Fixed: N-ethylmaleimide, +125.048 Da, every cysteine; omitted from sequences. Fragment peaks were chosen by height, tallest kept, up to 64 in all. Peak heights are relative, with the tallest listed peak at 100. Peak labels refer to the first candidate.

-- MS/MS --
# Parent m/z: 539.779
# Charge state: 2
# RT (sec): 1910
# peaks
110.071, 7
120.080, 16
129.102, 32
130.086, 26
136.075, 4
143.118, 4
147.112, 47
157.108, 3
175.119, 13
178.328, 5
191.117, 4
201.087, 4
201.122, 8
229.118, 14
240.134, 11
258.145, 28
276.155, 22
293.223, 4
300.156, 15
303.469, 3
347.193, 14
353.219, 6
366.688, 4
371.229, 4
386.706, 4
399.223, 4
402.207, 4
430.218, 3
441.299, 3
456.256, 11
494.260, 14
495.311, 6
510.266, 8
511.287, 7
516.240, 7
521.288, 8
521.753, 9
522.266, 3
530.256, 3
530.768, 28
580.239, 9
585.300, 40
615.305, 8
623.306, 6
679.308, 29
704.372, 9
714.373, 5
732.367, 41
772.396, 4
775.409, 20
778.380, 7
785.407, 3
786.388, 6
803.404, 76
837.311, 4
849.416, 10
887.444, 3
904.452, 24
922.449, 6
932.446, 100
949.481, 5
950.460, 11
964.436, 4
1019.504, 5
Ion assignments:
147.11 → y1
276.16 → y2
347.19 → y3
494.26 → y4
623.31 → y5
922.45 → y8
456.26 → b4
585.30 → b5
732.37 → b6
366.69 → b6++
803.40 → b7
402.21 → b7++
932.45 → b8
129.10 → y1-H2O
130.09 → y1-NH3
258.15 → y2-H2O
704.37 → a6
775.41 → a7
904.45 → a8
201.09 → internal AE
300.16 → internal GLE
120.08 → imm F
Ranking:
#1 RGLEEFAEK - 99%
PTMs: none; Molecular formula: C47H75N13O16; Calculated mass: 1077.5455 Da; Bond coverage: 6 of 8; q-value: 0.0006; Precursor neutral mass: 1077.543 Da; Residues whose order the peaks leave open: G2-E4

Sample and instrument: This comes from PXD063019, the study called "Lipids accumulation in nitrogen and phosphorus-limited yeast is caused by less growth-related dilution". The study's record names Yarrowia lipolytica and Rhodotorula toruloides. Experimental condition: strain: IFO0880; material: cells; method: label-free data-dependent acquisition, Orbitrap Fusion Lumos. Proteolysis: trypsin. Fragmentation method: HCD.